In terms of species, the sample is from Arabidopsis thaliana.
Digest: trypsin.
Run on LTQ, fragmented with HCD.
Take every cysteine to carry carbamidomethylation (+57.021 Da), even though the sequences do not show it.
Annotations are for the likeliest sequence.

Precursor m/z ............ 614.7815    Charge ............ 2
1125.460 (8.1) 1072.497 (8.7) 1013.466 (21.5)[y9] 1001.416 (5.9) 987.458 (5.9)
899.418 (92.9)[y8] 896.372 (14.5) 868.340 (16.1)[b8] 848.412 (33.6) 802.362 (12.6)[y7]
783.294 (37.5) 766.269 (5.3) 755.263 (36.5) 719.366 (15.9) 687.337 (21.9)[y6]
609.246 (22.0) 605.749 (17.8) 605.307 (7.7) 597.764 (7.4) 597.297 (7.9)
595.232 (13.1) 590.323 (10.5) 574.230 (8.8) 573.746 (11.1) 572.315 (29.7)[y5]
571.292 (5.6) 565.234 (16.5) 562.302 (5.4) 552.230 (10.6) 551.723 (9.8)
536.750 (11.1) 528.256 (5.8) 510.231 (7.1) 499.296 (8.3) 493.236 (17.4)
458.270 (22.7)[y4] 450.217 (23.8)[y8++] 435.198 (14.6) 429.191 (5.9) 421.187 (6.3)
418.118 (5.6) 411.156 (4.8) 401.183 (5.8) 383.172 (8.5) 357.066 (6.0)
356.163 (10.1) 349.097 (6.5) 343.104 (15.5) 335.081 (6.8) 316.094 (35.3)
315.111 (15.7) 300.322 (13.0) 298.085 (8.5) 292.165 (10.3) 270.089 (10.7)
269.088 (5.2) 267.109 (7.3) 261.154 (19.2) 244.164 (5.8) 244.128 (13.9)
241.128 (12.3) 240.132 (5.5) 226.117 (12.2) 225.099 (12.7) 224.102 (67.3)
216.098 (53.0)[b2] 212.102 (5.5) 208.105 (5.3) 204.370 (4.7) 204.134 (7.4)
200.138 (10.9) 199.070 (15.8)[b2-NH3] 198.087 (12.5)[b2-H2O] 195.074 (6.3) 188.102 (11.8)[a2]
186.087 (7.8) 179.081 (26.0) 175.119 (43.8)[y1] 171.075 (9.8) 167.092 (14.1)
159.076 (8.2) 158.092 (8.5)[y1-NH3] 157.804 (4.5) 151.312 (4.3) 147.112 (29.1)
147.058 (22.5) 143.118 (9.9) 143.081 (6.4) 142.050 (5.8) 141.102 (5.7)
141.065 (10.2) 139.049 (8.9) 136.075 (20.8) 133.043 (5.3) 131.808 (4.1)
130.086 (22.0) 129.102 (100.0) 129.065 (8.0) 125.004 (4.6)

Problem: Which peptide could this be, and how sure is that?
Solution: NTNPDDNPSVR, very strong, 99%